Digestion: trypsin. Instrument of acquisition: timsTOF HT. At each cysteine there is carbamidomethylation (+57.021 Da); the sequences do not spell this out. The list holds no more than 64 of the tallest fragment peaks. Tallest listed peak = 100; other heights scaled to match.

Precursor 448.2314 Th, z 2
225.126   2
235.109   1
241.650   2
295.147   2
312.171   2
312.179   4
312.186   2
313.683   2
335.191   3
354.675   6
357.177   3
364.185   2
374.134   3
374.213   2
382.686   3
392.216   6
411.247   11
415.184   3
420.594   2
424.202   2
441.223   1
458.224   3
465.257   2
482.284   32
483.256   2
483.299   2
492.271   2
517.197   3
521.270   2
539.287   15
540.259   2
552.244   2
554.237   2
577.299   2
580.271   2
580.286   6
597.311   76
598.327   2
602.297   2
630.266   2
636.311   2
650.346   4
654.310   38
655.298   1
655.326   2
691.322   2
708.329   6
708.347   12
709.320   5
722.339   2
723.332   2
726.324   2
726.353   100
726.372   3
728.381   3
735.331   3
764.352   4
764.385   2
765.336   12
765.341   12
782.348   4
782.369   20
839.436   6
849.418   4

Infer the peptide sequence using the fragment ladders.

The precursor ion at m/z 448.2314 carries charge 2+, so its neutral mass is 894.448 Da.

The y ladder begins at 19.018 (water plus a proton) and is read from the C-terminus:
y? 335.191: +316.173 = a gap, not read here
y? 392.216: +57.025 = G
y? 539.287: +147.071 = F
y? 654.310: +115.023 = D
y? 782.369: +128.059 = Q
Going from the last y ion to the whole peptide (MH+): 113.09 = L/I

Together the steps give LQDFG[gap 316.173], with each open stretch written as its mass. Each L may be isoleucine.

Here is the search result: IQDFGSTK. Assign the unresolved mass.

The gap of 316.173 is STK, calculated 316.175.
The peptide's calculated mass is 894.445 Da.

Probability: 99%
Explained peaks:
y3	335.191
y4	392.216
y5	539.287
y6	654.310
y7	782.369
b3	357.177
y5-H2O	521.270
y7-H2O	764.352
y7-NH3	765.341
y7-H2O^2	382.686
b2-NH3	225.126
Looks chimeric with: GLEDAVHR, 2+, precursor 448.73. Ions: y2 312.179, y3 411.247, b4 415.184, y4 482.284, y5 597.311, y6 726.353, y7 839.436